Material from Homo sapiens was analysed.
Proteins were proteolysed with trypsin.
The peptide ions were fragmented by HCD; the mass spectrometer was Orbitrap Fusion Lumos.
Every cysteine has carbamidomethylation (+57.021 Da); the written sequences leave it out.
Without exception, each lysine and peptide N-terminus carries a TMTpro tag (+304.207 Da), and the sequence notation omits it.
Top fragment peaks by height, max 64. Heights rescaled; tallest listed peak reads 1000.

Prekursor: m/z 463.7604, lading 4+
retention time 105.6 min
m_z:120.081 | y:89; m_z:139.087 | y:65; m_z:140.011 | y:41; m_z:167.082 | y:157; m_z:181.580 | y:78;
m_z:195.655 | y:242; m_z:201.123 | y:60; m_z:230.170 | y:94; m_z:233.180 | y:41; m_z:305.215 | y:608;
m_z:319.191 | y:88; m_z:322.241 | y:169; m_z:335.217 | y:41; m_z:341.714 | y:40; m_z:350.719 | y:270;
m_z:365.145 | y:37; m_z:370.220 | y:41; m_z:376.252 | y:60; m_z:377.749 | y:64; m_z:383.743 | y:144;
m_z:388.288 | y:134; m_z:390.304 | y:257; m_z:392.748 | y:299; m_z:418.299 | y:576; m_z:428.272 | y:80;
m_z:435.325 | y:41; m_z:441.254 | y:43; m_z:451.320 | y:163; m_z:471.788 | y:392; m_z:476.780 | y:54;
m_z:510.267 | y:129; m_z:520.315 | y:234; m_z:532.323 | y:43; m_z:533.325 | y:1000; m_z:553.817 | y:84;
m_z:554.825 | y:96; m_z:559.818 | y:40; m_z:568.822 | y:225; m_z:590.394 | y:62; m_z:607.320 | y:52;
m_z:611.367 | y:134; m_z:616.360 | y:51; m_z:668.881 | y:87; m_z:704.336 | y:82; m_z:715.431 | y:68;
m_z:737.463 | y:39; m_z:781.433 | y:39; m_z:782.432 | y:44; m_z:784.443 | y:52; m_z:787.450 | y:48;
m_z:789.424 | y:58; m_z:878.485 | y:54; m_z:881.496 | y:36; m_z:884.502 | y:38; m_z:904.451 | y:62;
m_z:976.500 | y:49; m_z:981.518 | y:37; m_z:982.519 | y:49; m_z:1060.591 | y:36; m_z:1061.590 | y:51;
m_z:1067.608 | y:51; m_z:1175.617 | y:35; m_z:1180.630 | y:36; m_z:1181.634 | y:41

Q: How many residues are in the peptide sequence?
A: The peptide is 10 residues long.

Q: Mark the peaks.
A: 120.081 is immonium F, 305.215 is intact tag, 377.749 is y3²⁺, 390.304 is a1, 418.299 is b1, 428.272 is y4²⁺, 451.320 is y1, 471.788 is y5²⁺, 520.315 is y6²⁺, 533.325 is b2, 554.825 is y7-H3PO4²⁺, 590.394 is y2-NH3, 611.367 is y8-H3PO4²⁺, 668.881 is y9-H3PO4²⁺, 715.431 is b4-H3PO4, 737.463 is y3-NH3

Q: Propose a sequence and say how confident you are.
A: IDIS(ph)PSTFRK
Certainty: confident, 99%
Alternative assignments: -

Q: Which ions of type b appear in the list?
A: b1 and b2.